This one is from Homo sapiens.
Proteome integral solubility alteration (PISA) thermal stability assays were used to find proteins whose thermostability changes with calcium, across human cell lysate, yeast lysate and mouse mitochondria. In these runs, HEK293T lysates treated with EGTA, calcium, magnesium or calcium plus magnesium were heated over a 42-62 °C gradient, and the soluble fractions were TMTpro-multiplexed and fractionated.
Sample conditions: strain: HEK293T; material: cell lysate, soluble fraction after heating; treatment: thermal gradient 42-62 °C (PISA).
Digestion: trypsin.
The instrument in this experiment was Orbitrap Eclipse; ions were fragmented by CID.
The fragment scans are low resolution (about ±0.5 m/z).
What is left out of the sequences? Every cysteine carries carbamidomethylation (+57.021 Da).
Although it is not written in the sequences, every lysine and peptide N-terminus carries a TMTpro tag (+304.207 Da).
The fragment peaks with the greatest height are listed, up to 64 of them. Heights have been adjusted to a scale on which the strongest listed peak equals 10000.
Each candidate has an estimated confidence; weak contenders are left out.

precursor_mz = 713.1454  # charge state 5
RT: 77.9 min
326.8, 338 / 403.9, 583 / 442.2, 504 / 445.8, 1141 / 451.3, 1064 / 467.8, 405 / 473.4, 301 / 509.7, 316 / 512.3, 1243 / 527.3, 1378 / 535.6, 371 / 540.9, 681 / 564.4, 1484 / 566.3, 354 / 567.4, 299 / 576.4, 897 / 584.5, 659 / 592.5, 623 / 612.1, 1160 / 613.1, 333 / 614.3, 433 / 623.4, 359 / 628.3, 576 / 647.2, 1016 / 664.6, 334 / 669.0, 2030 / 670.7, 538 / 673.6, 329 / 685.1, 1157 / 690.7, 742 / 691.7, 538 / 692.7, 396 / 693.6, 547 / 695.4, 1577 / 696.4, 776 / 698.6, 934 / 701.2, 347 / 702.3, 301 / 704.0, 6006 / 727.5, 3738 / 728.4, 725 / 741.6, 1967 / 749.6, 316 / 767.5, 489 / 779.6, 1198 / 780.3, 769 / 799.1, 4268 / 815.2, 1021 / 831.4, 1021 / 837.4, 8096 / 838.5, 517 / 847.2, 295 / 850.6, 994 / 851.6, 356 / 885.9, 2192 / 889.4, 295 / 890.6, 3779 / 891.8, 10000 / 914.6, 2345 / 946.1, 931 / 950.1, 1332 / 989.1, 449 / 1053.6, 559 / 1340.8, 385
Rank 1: VCYYYDGDIGNYYYGQGHPMKPHR
Confidence: high
Other contenders: none found
Elemental formula: C150[13C]14H231N37[15N]4O44S2
Theoretical neutral mass: 3560.6891 Da
Mass error: +0.4 ppm
Bonds covered: 9 of 23
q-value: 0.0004
Protein: Histone deacetylase 2 (HDAC2, Q92769)
Location: 12-35
Protein's organism: Homo sapiens
Neutral mass: 3560.691 Da
Residues whose order the peaks leave open: V1-C2, G7-D8, N11-H18, P19-R24
Ion assignments:
* 535.6 = y6^2
* 685.1 = y14^3
* 704.0 = y15^3
* 741.6 = y16^3
* 799.1 = y18^3
* 837.4 = y19^3
* 891.8 = y20^3
* 946.1 = y21^3
* 564.4 = b2
* 727.5 = b3
* 890.6 = b4
* 1053.6 = b5
* 527.3 = b5^2
* 1340.8 = b8
* 728.4 = b3 M+1